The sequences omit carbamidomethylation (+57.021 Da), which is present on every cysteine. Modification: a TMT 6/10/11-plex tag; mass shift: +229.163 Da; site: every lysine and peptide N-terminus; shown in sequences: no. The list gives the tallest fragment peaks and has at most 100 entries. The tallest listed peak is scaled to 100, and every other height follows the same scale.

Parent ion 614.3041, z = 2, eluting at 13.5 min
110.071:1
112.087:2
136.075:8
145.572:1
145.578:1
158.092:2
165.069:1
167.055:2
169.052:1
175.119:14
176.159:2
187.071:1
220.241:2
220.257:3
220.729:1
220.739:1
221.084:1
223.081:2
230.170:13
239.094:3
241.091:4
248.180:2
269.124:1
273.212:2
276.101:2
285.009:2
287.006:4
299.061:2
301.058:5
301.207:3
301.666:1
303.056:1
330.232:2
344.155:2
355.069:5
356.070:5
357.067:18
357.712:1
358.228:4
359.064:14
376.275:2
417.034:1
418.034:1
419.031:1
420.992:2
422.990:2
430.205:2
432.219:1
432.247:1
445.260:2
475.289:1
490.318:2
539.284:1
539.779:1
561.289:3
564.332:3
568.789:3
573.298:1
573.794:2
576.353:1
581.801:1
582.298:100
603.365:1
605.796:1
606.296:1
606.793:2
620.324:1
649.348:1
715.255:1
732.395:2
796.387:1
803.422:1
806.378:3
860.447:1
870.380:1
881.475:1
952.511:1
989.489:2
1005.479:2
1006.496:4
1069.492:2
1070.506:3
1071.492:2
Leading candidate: QSFGM[Oxidation]AGER
Probability: 90%
Modified residues: oxidation on M5 | Molecular formula: C48[13C]4H83N14[15N]O17S | Monoisotopic mass: 1226.5917 Da | Intensity explained: 20% | Bond coverage: 5 of 8 | Protein: Phosphoribosylamine--glycine ligase (purD, A0ABX6NHR4) | Protein positions: 173-181 | Organism: Oceanidesulfovibrio marinus | Measured neutral mass: 1226.594 Da
Peak annotations: imm R-NH3 = 112.087; y1-NH3 = 158.092; y1 = 175.119; intact tag = 230.170; a1 = 330.232; y3-NH3 = 344.155; b1 = 358.228; y4 = 432.219; b2 = 445.260; a3 = 564.332; parent-NH3++ = 605.796; parent-NH3++ iso1 = 606.296; parent-NH3++ iso2 = 606.793; b4 = 649.348; b5 = 796.387; b6-CH4SO = 803.422; y8-CH4SO = 806.378; b7-CH4SO = 860.447; y8 = 870.380; b8-CH4SO = 989.489

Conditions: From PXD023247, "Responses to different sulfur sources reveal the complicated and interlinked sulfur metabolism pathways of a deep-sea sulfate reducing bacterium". Taxonomy: Oceanidesulfovibrio marinus. Recorded for this sample: run type: fraction series; strain: CS1; material: cells. Enzymatic digestion was performed using trypsin. The instrument in this experiment was Q Exactive Plus; ions were fragmented by HCD.